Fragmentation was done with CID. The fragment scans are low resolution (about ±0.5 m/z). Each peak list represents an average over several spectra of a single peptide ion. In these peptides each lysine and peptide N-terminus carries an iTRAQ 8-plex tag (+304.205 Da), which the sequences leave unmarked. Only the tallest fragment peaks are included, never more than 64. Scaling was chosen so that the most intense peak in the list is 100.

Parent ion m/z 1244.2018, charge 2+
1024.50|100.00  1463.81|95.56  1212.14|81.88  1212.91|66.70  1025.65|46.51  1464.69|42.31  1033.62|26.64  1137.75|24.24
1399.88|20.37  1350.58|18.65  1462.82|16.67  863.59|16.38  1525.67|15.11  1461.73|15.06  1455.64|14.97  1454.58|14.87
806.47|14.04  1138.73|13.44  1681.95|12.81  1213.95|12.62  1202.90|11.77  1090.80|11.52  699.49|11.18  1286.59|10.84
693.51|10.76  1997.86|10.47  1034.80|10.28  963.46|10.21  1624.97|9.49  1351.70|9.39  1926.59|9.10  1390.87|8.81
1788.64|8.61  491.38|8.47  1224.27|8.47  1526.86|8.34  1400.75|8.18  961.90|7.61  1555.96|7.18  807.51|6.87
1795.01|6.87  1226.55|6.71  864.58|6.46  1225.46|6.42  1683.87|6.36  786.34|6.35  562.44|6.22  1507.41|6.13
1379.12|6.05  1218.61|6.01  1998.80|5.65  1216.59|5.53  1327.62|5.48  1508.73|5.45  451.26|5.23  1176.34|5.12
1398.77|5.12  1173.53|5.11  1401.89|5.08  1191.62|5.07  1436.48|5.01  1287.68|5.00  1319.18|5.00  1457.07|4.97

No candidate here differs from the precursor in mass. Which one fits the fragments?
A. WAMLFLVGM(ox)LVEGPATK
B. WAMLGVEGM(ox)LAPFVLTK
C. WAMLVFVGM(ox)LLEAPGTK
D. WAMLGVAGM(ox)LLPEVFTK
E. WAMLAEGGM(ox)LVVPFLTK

It is D, WAMLGVAGM(ox)LLPEVFTK. Number of matched b and y ions: 8 for A, 11 for B, 8 for C, 20 for D and 8 for E.

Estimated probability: 0.99
Fragment matches:
451.26	y1
699.49	y3
1024.50	y6
1137.75	y7
1454.58	y10
1525.67	y11
1624.97	y12
1681.95	y13
1795.01	y14
963.46	y15^2+
491.38	b1
562.44	b2
693.51	b3
806.47	b4
863.59	b5
1033.62	b7
1090.80	b8
1350.58	b10
1463.81	b11
1508.73	y11-NH3
807.51	b4 iso1
864.58	b5 iso1
1025.65	y6 iso1
1034.80	b7 iso1
1138.73	y7 iso1
1351.70	b10 iso1
1455.64	y10 iso1
1464.69	b11 iso1
1526.86	y11 iso1